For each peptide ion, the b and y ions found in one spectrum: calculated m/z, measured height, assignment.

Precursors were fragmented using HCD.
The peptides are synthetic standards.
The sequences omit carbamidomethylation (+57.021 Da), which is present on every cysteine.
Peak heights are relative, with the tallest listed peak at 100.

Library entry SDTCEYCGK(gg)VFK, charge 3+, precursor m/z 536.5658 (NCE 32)
147.113	69	y1
197.128	15	y3++
203.066	73	b2
294.181	51	y2
304.114	12	b3
393.250	26	y3
426.723	14	y6++
508.255	20	y7++
593.187	16	b5
635.388	38	y4
692.409	100	y5
852.440	85	y6
1015.503	71	y7
1144.546	33	y8

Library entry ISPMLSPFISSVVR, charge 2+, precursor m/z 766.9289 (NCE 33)
175.119	6	y1
201.123	7	b2
298.176	3	b3
429.217	30	b4
452.766	7	y8++
460.288	2	y4
496.282	3	y9++
542.301	4	b5
547.320	9	y5
629.333	2	b6
660.404	5	y6
666.871	28	y12++
710.387	3	y13++
807.472	5	y7
904.525	100	y8
991.557	75	y9
1104.641	41	y10
1235.682	11	y11
1332.734	10	y12
1419.766	1	y13

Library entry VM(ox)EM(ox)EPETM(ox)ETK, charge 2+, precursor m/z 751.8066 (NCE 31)
147.113	5	y1
247.111	37	b2
248.160	13	y2
376.154	21	b3
377.203	5	y3
426.194	4	y7++
523.189	10	b4
524.238	9	y4
564.233	2	y9++
625.286	15	y5
628.755	3	y10++
652.232	12	b5
702.272	14	y11++
754.329	5	y6
851.382	100	y7
878.327	2	b7
980.424	25	y8
1127.459	17	y9
1256.502	33	y10

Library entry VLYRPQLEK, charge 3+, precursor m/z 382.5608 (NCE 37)
147.113	100	y1
213.160	14	b2
259.153	26	y4++
276.155	25	y2
307.679	4	y5++
385.730	3	y6++
389.239	18	y3
467.261	17	y7++
517.298	71	y4
523.803	7	y8++
614.351	32	y5
770.452	14	y6
933.515	17	y7

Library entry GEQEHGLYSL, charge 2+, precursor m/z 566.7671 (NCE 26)
110.071	5	imm H
132.102	36	y1
187.071	10	b2
219.134	89	y2
315.130	3	b3
376.172	3	b7++
382.197	9	y3
473.735	2	y8++
581.231	8	b5
638.253	7	b6
689.362	3	y6
751.337	56	b7
818.404	4	y7
914.400	100	b8
946.463	9	y8
1001.432	37	b9

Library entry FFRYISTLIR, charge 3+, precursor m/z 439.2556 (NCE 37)
175.119	94	y1
226.126	6	b3++
288.203	54	y2
295.144	8	b2
401.287	61	y3
451.245	81	b3
502.335	53	y4
511.311	18	y8++
584.846	48	y9++
589.367	100	y5
614.309	31	b4
702.451	9	y6
727.393	8	b5
814.425	3	b6
865.514	16	y7

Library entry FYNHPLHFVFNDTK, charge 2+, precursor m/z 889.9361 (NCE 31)
147.113	24	y1
248.160	90	y2
311.139	22	b2
363.187	21	y3
425.182	20	b3
455.222	17	b7++
477.230	26	y4
504.251	5	y8++
528.756	21	b8++
562.241	43	b4
578.290	15	b9++
609.319	11	y10++
624.299	49	y5
651.825	6	b10++
659.294	7	b5
677.849	12	y11++
708.846	6	b11++
723.367	24	y6
734.870	10	y12++
766.359	20	b12++
772.378	21	b6
816.402	6	y13++
870.436	31	y7
909.437	29	b7
1007.495	29	y8
1056.505	28	b8
1120.579	10	y9
1155.573	24	b9
1217.631	100	y10
1302.642	8	b10
1354.690	7	y11
1416.685	7	b11
1468.733	4	y12
1531.712	18	b12
1632.759	2	b13

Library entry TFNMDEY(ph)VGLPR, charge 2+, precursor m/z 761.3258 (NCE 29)
175.119	27	y1
249.123	44	b2
272.172	68	y2
363.166	46	b3
442.277	41	y4
541.346	31	y5
784.375	40	y6
913.418	40	y7
1028.445	100	y8
1159.485	55	y9
1273.528	56	y10

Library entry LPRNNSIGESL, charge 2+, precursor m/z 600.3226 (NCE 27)
132.102	23	y1
219.134	93	y2
341.685	10	b6++
398.227	7	b7++
405.198	7	y4
491.259	32	b9++
518.282	9	y5
534.775	36	b10++
543.781	22	y10++
595.331	10	b5
682.363	35	b6
795.447	98	b7
852.469	30	b8
981.511	100	b9
1068.543	18	b10
1086.554	13	y10

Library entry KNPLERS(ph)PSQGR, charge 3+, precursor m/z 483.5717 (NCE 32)
175.119	5	y1
232.140	4	y2
243.145	13	b2
272.646	2	y5++
360.199	5	y3
369.716	1	b6++
434.195	4	y7++
447.231	2	y4
453.216	4	b7++
498.717	4	y8++
544.284	54	y5
603.785	100	y10++
660.806	29	y11++

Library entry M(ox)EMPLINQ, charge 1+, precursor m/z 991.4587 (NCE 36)
147.076	9	y1
261.119	25	y2
277.085	79	b2
374.203	7	y3
408.126	100	b3
505.179	6	b4
584.340	11	y5
618.263	4	b5

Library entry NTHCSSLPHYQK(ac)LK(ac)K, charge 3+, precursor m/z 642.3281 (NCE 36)
147.113	47	y1
216.098	5	b2
257.097	13	b4++
317.218	88	y2
353.157	23	b3
430.302	23	y3
513.187	7	b4
514.798	40	y7++
517.727	14	b9++
563.324	72	y8++
600.408	44	y4
663.288	13	b11++
706.898	24	y11++
728.466	28	y5
748.341	17	b12++
786.914	43	y12++
800.336	31	b7
855.443	6	y13++
891.530	100	y6
897.388	14	b8
1028.589	37	y7
1034.447	5	b9
1125.641	75	y8

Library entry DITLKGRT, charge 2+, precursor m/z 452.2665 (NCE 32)
229.118	31	b2
231.145	4	y4++
287.687	11	y5++
314.687	2	b6++
330.166	18	b3
333.188	28	y3
338.211	46	y6++
392.737	4	b7++
394.753	14	y7++
461.283	65	y4
574.367	55	y5
628.366	2	b6
675.415	100	y6